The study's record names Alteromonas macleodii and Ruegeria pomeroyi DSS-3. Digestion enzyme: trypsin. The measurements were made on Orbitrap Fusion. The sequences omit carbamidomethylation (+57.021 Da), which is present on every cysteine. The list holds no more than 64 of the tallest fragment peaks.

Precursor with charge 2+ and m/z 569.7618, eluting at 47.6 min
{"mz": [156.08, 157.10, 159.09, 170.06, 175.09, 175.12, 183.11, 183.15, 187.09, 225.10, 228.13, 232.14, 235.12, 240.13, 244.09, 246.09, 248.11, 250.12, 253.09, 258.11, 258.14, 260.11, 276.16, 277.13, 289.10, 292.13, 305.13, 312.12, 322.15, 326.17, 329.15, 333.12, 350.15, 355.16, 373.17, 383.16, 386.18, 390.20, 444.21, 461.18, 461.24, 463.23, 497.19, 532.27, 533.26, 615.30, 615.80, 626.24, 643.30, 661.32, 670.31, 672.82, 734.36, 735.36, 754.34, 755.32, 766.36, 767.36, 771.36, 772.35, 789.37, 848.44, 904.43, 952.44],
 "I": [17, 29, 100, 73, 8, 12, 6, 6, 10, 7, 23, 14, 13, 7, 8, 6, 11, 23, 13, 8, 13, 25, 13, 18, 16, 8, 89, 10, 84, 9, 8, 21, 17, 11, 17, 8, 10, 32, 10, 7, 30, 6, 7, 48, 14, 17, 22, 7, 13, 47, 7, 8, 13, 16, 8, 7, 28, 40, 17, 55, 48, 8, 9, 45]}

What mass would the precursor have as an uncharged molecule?
Multiplying (m/z − 1.00728) by 2 gives a neutral mass of 1137.509 Da.

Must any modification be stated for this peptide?
No reportable modification.

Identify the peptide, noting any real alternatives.
WYQEAANEK, almost certain

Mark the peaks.
159.09 imm. W, 244.09 internal-NE, 258.11 internal-QE, 258.14 y2-H2O, 276.16 y2, 292.13 internal-YQ, 322.15 a2, 329.15 internal-QEA, 350.15 b2, 373.17 y3-NH3, 386.18 y7-H2O++, 390.20 y3, 444.21 y4-NH3, 461.18 b3-NH3, 461.24 y4, 532.27 y5, 643.30 y6-H2O, 661.32 y6, 771.36 y7-H2O, 772.35 y7-NH3, 789.37 y7, 952.44 y8